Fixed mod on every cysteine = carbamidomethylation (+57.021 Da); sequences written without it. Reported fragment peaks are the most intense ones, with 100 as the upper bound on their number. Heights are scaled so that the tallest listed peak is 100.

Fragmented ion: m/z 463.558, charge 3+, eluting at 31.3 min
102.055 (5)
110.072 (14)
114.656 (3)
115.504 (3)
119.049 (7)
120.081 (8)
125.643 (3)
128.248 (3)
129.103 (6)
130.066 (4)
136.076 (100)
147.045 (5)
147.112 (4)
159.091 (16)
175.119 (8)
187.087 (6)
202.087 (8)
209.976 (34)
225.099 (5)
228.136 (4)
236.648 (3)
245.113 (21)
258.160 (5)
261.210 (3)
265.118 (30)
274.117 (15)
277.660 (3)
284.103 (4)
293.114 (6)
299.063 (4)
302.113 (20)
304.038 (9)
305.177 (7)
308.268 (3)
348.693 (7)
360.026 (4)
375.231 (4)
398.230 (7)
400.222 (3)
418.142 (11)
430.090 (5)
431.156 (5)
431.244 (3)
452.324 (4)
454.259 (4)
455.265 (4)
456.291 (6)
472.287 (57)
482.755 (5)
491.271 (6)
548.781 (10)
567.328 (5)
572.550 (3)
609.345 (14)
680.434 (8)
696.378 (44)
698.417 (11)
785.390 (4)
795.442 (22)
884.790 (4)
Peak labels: 175.12 y1, 375.23 y3, 472.29 y4, 236.65 y4^2, 609.35 y5, 305.18 y5^2, 696.38 y6, 348.69 y6^2, 795.44 y7, 398.23 y7^2, 491.27 y8^2, 548.78 y9^2, 293.11 b2, 455.27 y4-NH3, 228.14 y4-NH3^2, 482.76 y8-NH3^2, 265.12 a2, 225.10 int SH, 274.12 int DW-CO, 302.11 int DW, 431.16 int EDW, 102.06 Imm-E, 110.07 Imm-H, 136.08 Imm-Y, 159.09 Imm-W
Call: YEDWVSHPTVR
Match confidence: 99%
Mods: none
Formula: C63H89N17O19
Theoretical neutral mass: 1387.6521 Da
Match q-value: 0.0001
Source protein: Uncharacterized protein (TGME49_275650, S8GTL7)
Protein's organism: Toxoplasma gondii
Residues whose order the peaks leave open: Y1-E2, T9-V10

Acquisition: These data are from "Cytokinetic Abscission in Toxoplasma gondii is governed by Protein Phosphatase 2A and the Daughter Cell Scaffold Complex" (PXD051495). Sampled organism(s): Toxoplasma gondii. enzyme=trypsin. Instrument for these spectra: Q Exactive HF.